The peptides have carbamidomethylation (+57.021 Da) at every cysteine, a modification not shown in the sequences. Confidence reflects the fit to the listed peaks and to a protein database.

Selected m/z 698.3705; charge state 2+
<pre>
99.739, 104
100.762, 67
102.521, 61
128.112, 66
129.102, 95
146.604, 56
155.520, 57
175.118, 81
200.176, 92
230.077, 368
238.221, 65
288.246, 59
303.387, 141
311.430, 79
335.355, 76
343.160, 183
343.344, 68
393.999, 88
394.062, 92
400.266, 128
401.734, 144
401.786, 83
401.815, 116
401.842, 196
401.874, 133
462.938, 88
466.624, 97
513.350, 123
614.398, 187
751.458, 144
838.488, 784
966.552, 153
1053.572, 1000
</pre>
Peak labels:
ion	m/z
y(1)-H2O	129.102
b(2)	230.077
b(3)	343.160
y(3)	400.266
y(4)	513.350
y(5)	614.398
y(6)	751.458
y(7)	838.488
y(8)	966.552
y(9)	1053.572
Interpretation: NDLSQSHTIRPK
Confidence in the match: 99%
PTMs: none; Theoretical neutral mass: 1394.7266 Da; Backbone bonds with an ion: 8 of 11; Measured neutral mass: 1394.726 Da; Order taken from the database: N1-D2, R10-K12

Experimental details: The sample material stems from Schistosoma mansoni. Conditions of this sample: material: esophageal fragment of adult worm; time: adult, 45 days after mouse infection. Digestion: trypsin. Mass spectrometer: Q Exactive HF.